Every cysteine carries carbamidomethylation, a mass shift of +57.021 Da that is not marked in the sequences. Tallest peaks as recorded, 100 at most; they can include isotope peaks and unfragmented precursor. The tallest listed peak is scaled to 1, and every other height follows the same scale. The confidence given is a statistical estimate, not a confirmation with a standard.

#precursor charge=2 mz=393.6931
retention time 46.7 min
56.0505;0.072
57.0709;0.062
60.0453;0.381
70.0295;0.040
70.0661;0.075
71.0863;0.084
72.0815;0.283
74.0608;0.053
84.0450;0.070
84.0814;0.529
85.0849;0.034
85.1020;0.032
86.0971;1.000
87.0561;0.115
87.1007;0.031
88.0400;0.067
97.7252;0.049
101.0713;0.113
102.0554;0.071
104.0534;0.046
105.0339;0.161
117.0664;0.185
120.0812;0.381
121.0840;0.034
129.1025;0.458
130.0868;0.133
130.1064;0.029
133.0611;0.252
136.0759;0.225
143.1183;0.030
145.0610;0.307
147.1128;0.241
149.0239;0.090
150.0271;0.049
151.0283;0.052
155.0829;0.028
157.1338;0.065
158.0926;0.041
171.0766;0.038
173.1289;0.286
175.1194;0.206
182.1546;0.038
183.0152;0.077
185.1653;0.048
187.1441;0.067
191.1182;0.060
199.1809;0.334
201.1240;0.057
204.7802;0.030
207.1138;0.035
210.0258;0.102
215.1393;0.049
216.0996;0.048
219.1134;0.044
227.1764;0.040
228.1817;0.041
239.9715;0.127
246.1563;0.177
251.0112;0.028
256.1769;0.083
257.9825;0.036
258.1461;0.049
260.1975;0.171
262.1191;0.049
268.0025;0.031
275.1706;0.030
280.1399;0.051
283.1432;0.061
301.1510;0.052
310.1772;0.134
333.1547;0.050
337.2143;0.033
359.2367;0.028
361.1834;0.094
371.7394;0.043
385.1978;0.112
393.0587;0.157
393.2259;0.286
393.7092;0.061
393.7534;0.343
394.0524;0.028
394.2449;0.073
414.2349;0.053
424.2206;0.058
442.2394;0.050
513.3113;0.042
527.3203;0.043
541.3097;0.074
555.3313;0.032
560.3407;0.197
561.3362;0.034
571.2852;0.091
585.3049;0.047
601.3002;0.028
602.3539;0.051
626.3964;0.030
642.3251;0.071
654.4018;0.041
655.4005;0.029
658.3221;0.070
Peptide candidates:
- SGAFNYK | very high, 99%
Modifications: none
Elemental formula: C36H51N9O11
Intensity explained: 32%
Backbone bonds with an ion: 5 of 6
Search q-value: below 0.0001
Precursor neutral mass: 785.372 Da
Matched peaks: 84.0814: immonium K-NH3, 129.1025: y1-H2O, 60.0453: a1, 120.0812: immonium F, 145.0610: b2, 147.1128: y1, 136.0759: immonium Y, 117.0664: a2, 310.1772: y2, 130.0868: y1-NH3, 87.0561: immonium N, 571.2852: y4, 642.3251: y5, 424.2206: y3, 333.1547: int AFN, 216.0996: b3, 85.0849: immonium K-NH3 isotope, 121.0840: immonium F isotope, 130.1064: y1-H2O isotope

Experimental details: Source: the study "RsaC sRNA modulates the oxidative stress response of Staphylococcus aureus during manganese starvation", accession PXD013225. Species of origin: Staphylococcus aureus. Recorded for this sample: material: cytoplasmic proteins; method: label-free nanoLC-MS/MS. Protein cleavage by trypsin.